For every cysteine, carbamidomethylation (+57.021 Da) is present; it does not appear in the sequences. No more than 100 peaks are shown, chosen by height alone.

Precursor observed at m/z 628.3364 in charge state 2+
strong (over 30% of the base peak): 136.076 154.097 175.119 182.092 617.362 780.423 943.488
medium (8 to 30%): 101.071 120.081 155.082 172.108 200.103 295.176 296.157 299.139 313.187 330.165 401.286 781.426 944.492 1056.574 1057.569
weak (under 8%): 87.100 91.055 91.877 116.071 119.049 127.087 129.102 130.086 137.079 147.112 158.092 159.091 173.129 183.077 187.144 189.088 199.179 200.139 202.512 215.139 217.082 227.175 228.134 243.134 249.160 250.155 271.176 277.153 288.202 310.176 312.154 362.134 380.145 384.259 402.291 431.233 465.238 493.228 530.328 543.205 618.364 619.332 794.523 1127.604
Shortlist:
  QALYYSELLR	99%
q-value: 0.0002
Source protein: Isoform 3 of Dystonin (DST, Q03001-3)
Position in protein: 2299-2308
Protein's organism: Homo sapiens
Residues the ladder does not order: none
Annotation: 175.119 -> y1, 288.202 -> y2, 401.286 -> y3, 530.328 -> y4, 617.362 -> y5, 780.423 -> y6, 943.488 -> y7, 1056.574 -> y8, 1127.604 -> y9, 200.103 -> b2, 313.187 -> b3, 158.092 -> y1-NH3, 271.176 -> y2-NH3, 384.259 -> y3-NH3, 182.092 -> b2-H2O, 183.077 -> b2-NH3, 295.176 -> b3-H2O, 296.157 -> b3-NH3, 101.071 -> a1, 172.108 -> a2, 619.332 -> parent-H2O 2+, 189.088 -> internal SE-CO, 199.179 -> internal LL-CO, 215.139 -> internal EL-CO, 217.082 -> internal SE, 227.175 -> internal LL, 243.134 -> internal EL, 249.160 -> internal LY-CO, 277.153 -> internal LY, 312.154 -> internal SEL-H2O, 330.165 -> internal SEL, 362.134 -> internal YSE-H2O, 380.145 -> internal YSE, 493.228 -> internal YSEL, 543.205 -> internal YYSE, 136.076 -> imm(Y), 137.079 -> imm(Y) isotope, 402.291 -> y3 isotope, 618.364 -> y5 isotope, 781.426 -> y6 isotope, 944.492 -> y7 isotope, 1057.569 -> y8 isotope

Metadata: The sample was prepared from Homo sapiens. Protease: trypsin. Instrument: LTQ Orbitrap Velos.